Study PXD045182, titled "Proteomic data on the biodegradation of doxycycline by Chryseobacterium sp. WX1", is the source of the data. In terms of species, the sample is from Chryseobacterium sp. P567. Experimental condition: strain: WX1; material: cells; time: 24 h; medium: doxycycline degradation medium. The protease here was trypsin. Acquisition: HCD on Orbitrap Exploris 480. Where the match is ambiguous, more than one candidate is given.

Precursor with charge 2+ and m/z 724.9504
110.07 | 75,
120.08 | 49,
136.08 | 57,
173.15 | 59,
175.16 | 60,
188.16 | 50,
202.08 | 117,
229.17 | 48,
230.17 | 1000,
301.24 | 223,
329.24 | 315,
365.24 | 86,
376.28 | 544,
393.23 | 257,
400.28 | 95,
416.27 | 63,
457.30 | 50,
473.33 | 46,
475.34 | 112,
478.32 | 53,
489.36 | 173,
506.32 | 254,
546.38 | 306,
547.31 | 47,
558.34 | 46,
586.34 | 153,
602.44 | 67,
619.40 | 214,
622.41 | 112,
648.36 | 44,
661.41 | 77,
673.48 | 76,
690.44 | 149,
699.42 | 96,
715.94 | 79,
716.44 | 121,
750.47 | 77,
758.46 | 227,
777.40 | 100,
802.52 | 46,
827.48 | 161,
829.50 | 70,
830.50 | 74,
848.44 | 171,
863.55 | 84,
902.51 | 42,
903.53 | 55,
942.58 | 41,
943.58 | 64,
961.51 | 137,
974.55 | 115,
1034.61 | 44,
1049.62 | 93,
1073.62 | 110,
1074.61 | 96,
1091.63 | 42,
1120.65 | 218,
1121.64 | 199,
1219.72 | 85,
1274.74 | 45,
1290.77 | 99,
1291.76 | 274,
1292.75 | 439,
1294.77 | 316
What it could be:
- (tmt)-VAGELQFVK(tmt), probability 99%
Modifications: a TMT 6/10/11-plex tag on the N-terminus and a TMT 6/10/11-plex tag on K9
Molecular formula: C62[13C]8H115N13[15N]2O17
Precursor mass error: +4.0 ppm
Share of listed intensity explained: 43%
Bonds covered: 8 of 8
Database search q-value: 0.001
Order not shown by the fragments: none
Fragment assignments:
| m/z | ion |
|---|---|
| 120.08 | F immonium |
| 230.17 | cleaved tag |
| 301.24 | a1 |
| 329.24 | b1 |
| 376.28 | y1 |
| 400.28 | b2 |
| 457.30 | b3 |
| 475.34 | y2 |
| 558.34 | a4 |
| 586.34 | b4 |
| 622.41 | y3 |
| 699.42 | b5 |
| 715.94 | prec-H2O(2+) |
| 716.44 | prec-NH3(2+) |
| 750.47 | y4 |
| 827.48 | b6 |
| 863.55 | y5 |
| 974.55 | b7 |
| 1049.62 | y7 |
| 1073.62 | b8 |
| 1120.65 | y8 |
Probable second peptide in the scan: (tmt)-VSMTEAILK(tmt), charge 2, m/z 725.44; its peaks: b2 416.27, y2 489.36, b3 547.31, y3 602.44, b4 648.36, y4 673.48, b5 777.40, y5 802.52, b6 848.44, y7 1034.61, b8 1074.61, y8 1121.64